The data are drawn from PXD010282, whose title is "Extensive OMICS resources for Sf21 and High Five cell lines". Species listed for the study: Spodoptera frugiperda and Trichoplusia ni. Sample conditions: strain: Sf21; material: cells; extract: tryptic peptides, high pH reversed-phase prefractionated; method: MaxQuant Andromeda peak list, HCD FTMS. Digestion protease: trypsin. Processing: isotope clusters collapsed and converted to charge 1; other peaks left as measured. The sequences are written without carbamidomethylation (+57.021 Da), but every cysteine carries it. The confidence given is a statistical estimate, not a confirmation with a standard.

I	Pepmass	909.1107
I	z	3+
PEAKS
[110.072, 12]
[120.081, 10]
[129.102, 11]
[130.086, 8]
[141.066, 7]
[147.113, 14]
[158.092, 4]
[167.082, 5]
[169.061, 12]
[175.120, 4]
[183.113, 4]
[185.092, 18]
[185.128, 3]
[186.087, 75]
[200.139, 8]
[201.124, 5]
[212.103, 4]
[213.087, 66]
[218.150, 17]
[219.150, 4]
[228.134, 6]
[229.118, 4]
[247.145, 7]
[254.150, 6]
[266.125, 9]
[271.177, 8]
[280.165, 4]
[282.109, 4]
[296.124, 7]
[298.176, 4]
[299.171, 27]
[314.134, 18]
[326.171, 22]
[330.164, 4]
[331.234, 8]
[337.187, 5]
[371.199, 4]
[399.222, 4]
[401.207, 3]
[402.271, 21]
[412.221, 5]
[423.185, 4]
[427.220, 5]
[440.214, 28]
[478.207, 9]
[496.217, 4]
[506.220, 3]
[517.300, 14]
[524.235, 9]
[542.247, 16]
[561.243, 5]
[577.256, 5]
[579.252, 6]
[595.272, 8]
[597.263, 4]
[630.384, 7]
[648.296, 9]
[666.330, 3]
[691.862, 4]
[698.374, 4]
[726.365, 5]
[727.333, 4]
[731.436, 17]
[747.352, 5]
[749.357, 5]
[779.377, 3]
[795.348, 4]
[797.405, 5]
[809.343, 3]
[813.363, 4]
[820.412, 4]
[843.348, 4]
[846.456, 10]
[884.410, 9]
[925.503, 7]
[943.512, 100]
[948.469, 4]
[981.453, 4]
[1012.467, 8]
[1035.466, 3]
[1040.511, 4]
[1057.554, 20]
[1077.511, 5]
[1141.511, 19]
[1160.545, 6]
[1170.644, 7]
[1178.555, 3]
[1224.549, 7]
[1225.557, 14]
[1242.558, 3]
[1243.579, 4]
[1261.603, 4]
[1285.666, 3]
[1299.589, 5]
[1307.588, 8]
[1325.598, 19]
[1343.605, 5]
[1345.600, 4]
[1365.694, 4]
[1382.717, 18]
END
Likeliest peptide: ANIMM(+15.99)AVHQETTPDLNPDTLDALAK
ID confidence: likely
Alternative assignments: ANIM(+15.99)MAVHQETTPDLNPDTLDALAK, unlikely
Localization is not certain.
Neutral mass: 2724.310 Da
Interpreted peaks (top candidate): 147.113 [y1+]; 218.150 [y2+]; 331.234 [y3+]; 402.271 [y4+]; 517.300 [y5+]; 630.384 [y6+]; 731.436 [y7+]; 846.456 [y8+]; 943.512 [y9+]; 1057.554 [y10+]; 1170.644 [y11+]; 1285.666 [y12+]; 1382.717 [y13+]; 691.862 [y13++]; 186.087 [b2+]; 299.171 [b3+]; 747.352 [b7+]; 884.410 [b8+]; 1012.467 [b9+]; 1141.511 [b10+]; 1242.558 [b11+]; 1343.605 [b12+]; 129.102 [y1-H2O+]; 130.086 [y1-NH3+]; 200.139 [y2-H2O+]; 201.124 [y2-NH3+]; 925.503 [y9-H2O+]; 1365.694 [y13-NH3+]; 1261.603 [y23-H2O++]; 169.061 [b2-NH3+]; 820.412 [b8-CH4SO+]; 948.469 [b9-CH4SO+]; 1077.511 [b10-CH4SO+]; 1178.555 [b11-CH4SO+]; 1224.549 [b11-H2O+]; 1325.598 [b12-H2O+]; 158.092 [a2+]; 271.177 [a3+]; 185.092 [internal-PD-CO]; 185.128 [internal-AL]; 212.103 [internal-NP]; 213.087 [internal-PD]; 228.134 [internal-NI]; 229.118 [internal-DL]; 266.125 [internal-HQ]; 296.124 [internal-TPD-H2O]; 314.134 [internal-TPD]; 326.171 [internal-PDL]; 330.164 [internal-DTL]; 427.220 [internal-TPDL]; 440.214 [internal-PDLN]; 496.217 [internal-HQET]; 542.247 [internal-PDTLD]; 110.072 [H immonium]